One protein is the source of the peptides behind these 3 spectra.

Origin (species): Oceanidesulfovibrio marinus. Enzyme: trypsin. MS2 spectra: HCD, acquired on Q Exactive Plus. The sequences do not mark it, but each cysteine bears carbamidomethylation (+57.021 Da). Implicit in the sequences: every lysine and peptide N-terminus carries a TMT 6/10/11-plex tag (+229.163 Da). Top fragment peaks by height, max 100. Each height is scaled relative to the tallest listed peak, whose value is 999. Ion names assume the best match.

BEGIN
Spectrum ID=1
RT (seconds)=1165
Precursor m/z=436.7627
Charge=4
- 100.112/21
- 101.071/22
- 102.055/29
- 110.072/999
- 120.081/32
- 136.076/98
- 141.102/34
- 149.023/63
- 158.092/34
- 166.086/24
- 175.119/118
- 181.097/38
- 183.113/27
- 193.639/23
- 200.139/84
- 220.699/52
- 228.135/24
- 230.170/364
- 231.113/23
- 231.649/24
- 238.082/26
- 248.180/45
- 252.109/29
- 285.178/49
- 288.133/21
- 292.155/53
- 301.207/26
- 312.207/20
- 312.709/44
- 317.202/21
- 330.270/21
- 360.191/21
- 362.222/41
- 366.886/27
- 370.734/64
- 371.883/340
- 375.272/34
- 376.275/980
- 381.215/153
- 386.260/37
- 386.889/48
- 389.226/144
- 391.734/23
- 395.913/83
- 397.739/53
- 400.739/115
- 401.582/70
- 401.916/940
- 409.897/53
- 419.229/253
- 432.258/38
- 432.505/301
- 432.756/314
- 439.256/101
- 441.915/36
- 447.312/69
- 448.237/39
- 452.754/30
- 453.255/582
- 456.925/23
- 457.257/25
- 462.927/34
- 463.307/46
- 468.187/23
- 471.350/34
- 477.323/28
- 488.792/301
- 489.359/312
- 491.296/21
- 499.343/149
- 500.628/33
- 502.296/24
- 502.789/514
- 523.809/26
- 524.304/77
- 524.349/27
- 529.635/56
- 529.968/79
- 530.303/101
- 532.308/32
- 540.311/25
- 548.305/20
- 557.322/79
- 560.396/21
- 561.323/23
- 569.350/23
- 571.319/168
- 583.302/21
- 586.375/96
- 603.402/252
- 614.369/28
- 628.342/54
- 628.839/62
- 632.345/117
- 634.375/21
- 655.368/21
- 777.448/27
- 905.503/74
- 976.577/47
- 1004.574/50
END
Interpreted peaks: 101.071 Q immonium, 102.055 E immonium, 110.072 H immonium, 136.076 Y immonium, 193.639 b1++, 200.139 QV-CO internal, 228.135 QV internal, 230.170 intact tag, 252.109 HN internal, 362.222 y4-NH3++, 370.734 y4++, 376.275 y1+, 381.215 b7+++, 389.226 b4++, 419.229 b8+++, 432.258 parent-H2O++++, 432.505 parent-NH3++++, 432.756 parent-NH3++++ isotope, 453.255 b5++, 456.925 b9+++, 457.257 b9+++ isotope, 471.350 y2-H2O+, 489.359 y2+, 502.789 b6++, 532.308 b2-NH3+, 540.311 y7-NH3++, 571.319 b7++, 586.375 y3-NH3+, 603.402 y3+, 628.342 b8++, 628.839 b8++ isotope, 777.448 b4+, 905.503 b5+, 976.577 a6+, 1004.574 b6+
Putative IDs: {"RYVEQVHNLK": "high"}

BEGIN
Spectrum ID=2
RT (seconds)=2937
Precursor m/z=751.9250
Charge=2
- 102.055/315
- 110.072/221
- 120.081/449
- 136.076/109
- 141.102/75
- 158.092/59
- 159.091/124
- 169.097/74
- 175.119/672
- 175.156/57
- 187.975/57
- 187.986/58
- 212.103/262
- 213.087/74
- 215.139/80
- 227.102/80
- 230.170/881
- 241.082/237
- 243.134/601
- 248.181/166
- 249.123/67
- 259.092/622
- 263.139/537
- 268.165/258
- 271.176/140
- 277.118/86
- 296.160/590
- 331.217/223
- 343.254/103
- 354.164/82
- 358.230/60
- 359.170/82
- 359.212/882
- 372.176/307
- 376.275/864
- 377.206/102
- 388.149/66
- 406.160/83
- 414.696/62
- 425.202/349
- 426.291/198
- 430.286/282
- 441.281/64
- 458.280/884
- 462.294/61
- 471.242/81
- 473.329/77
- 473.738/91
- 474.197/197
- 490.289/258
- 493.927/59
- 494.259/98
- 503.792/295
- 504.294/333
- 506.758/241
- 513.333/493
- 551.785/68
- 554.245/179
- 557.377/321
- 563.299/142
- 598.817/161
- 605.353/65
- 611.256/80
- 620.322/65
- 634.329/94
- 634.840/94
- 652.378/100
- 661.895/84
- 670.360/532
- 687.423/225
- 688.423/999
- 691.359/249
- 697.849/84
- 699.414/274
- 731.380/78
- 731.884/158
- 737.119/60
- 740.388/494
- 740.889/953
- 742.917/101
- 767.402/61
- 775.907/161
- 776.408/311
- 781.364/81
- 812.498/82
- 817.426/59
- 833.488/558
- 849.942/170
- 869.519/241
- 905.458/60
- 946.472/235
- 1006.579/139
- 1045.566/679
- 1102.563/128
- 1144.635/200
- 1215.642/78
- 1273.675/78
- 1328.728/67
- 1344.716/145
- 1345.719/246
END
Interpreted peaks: 102.055 E immonium, 120.081 F immonium, 158.092 y1-NH3+, 175.119 y1+, 230.170 intact tag, 271.176 y2-NH3+, 331.217 a1+, 359.212 b1+, 430.286 a2+, 441.281 y4-NH3+, 458.280 b2+, 557.377 y5+, 670.360 b4+, 742.917 parent-H2O++, 817.426 b5+, 833.488 y7+, 946.472 b6+, 1045.566 y9+, 1102.563 b8+, 1144.635 y10+, 1215.642 b9+, 1328.728 b10+
Putative IDs: {"EVPDFEVGLLR": "high"}

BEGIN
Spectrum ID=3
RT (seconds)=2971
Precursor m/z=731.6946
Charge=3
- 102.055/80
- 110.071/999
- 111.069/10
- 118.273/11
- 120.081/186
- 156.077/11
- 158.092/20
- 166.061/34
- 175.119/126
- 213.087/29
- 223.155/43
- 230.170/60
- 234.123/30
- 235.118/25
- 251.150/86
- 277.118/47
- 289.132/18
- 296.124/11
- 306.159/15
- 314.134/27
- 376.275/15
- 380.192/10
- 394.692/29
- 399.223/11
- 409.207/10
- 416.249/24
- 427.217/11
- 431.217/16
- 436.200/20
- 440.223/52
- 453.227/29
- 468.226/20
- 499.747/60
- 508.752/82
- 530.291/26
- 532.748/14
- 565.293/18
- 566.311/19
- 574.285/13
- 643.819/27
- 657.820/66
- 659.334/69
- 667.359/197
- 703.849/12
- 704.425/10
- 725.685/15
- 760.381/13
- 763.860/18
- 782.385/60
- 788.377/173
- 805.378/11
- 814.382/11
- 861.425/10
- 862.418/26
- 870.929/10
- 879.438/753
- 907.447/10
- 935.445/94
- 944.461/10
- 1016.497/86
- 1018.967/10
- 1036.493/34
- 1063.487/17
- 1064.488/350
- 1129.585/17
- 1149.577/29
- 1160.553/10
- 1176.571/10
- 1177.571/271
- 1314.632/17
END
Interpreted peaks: 102.055 E immonium, 110.071 H immonium, 120.081 F immonium, 158.092 y1-NH3+, 175.119 y1+, 213.087 PD internal, 223.155 LH-CO internal, 230.170 intact tag, 235.118 HP internal, 251.150 LH internal, 277.118 EF internal, 289.132 y2-NH3+, 296.124 PDT-H2O internal, 306.159 y2+, 314.134 PDT internal, 380.192 ELH internal, 416.249 b1+, 427.217 PDTI internal, 431.217 y7-H2O++, 436.200 y3-NH3+, 440.223 y7++, 453.227 y3+, 499.747 y8-H2O++, 508.752 y8++, 530.291 b2+, 565.293 y9++, 566.311 y4+, 574.285 PDTIF internal, 657.820 b8++, 659.334 b3+, 667.359 y5+, 725.685 parent-H2O+++, 760.381 a4+, 763.860 b10++, 782.385 y6+, 788.377 b4+, 805.378 b11-H2O++, 814.382 b11++, 861.425 y7-H2O+, 862.418 y7-NH3+, 870.929 b12++, 879.438 y7+, 907.447 a5+, 935.445 b5+, 944.461 b13++, 1016.497 y8+, 1036.493 a6+, 1064.488 b6+, 1129.585 y9+, 1149.577 a7+, 1160.553 b7-NH3+, 1177.571 b7+, 1314.632 b8+
Putative IDs: {"WNEEFELHPDTIFMR": "high"}

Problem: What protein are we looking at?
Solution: Phosphoenolpyruvate synthase (DQK91_06945, A0A6P1ZK04).

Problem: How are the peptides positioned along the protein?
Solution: WNEEFELHPDTIFMR (446-460), EVPDFEVGLLR (620-630), RYVEQVHNLK (945-954).

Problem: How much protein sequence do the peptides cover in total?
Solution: A total of 36 of 1201 residues (3%).